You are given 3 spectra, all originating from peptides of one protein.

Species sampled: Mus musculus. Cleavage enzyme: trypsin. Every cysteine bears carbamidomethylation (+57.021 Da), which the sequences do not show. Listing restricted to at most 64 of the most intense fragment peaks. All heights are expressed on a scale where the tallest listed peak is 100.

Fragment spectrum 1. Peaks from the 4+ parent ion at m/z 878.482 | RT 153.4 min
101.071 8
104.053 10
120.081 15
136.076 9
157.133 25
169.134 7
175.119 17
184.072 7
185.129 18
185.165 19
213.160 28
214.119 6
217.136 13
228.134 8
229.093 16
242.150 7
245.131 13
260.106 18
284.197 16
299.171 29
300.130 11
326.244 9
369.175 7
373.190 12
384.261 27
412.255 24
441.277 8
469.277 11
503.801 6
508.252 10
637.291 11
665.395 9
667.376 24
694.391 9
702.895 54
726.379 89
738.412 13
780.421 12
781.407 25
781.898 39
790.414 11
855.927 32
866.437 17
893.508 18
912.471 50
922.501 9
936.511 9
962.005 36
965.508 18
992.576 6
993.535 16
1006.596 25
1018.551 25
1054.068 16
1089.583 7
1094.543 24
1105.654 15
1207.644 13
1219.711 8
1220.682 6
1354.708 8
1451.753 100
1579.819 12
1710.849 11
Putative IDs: {"ALGGIGPVDLLVNNAALVIMQPFLEVTKEAFDR": "99%"}
Marked peaks:
175.119,y1+
508.252,y4+
637.291,y5+
866.437,y7+
965.508,y8+
1094.543,y9+
1207.644,y10+
1354.708,y11+
1451.753,y12+
726.379,y12++
1579.819,y13+
790.414,y13++
1710.849,y14+
855.927,y14++
912.471,y15++
962.005,y16++
1018.551,y17++
1054.068,y18++
1089.583,y19++
185.129,b2+
242.150,b3+
299.171,b4+
412.255,b5+
469.277,b6+
665.395,b8+
780.421,b9+
893.508,b10+
1006.596,b11+
1105.654,b12+
1219.711,b13+
781.407,y13-H2O++
781.898,y13-NH3++
157.133,a2+
384.261,a5+
185.165,int(LV-CO)
213.160,int(LV)
214.119,int(VN)
217.136,int(IM-CO)
228.134,int(LGG)
229.093,int(NN)
245.131,int(IM)
260.106,int(MQ)
284.197,int(ALV)
300.130,int(NNA)
326.244,int(LLV)
369.175,int(GPVD)
373.190,int(IMQ)
101.071,imm Q
104.053,imm M
120.081,imm F

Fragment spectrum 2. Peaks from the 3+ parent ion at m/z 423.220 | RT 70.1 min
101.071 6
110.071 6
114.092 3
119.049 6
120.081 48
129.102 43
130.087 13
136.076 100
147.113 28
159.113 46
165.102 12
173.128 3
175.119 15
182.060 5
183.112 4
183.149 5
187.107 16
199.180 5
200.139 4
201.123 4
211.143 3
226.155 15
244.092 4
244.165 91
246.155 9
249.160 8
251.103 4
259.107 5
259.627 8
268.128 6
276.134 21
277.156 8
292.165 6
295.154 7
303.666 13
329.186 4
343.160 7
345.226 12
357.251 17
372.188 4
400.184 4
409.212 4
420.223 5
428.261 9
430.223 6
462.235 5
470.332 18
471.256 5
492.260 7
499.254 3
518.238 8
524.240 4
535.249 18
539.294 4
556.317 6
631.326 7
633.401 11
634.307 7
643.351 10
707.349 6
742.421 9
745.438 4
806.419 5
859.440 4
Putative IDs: {"SVFQVSQM(+15.99)VAR": "99%"}
Marked peaks:
175.119,y1+
246.155,y2+
345.226,y3+
492.260,y4+
707.349,y6+
806.419,y7+
187.107,b2+
462.235,b4+
428.261,y4-CH4SO+
556.317,y5-CH4SO+
643.351,y6-CH4SO+
742.421,y7-CH4SO+
159.113,a2+
101.071,imm Q
120.081,imm F
Looks chimeric with: YKQDVYLLPK, 3+, precursor 422.91. Ions: y1+ 147.113, y2+ 244.165, b2+ 292.165, y3+ 357.251, b3+ 420.223, y4+ 470.332, b4+ 535.249, y5+ 633.401

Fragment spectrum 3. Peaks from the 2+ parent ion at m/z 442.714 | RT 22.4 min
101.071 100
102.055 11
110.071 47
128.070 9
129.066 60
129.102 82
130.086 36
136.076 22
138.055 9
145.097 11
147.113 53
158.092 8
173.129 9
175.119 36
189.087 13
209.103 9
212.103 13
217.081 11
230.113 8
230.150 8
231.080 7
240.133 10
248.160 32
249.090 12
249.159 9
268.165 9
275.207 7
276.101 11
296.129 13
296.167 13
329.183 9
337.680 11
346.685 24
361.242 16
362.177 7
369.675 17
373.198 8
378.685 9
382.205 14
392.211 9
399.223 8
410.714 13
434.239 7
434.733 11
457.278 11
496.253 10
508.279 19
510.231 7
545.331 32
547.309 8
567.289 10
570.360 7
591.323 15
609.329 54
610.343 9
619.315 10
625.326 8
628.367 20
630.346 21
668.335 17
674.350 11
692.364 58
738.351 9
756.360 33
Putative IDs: {"GAM(+15.99)TM(+15.99)LTK": "99%"}
Marked peaks:
147.113,y1+
248.160,y2+
361.242,y3+
508.279,y4+
609.329,y5+
756.360,y6+
378.685,y6++
129.066,b2+
276.101,b3+
129.102,y1-H2O+
130.086,y1-NH3+
230.150,y2-H2O+
545.331,y5-CH4SO+
692.364,y6-CH4SO+
738.351,y6-H2O+
346.685,y6-CH4SO++
212.103,b3-CH4SO+
101.071,a2+
410.714,p-CH4SO++
362.177,int(TM(+15.99)L)

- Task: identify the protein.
  Carbonyl reductase [NADPH] 2 (Cbr2, P08074).

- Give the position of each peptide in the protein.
  ALGGIGPVDLLVNNAALVIMQPFLEVTKEAFDR (70-102), SVFQVSQMVAR (110-120), GAMTMLTK (154-161).

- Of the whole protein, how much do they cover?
  21% coverage, from 52 of 244 residues.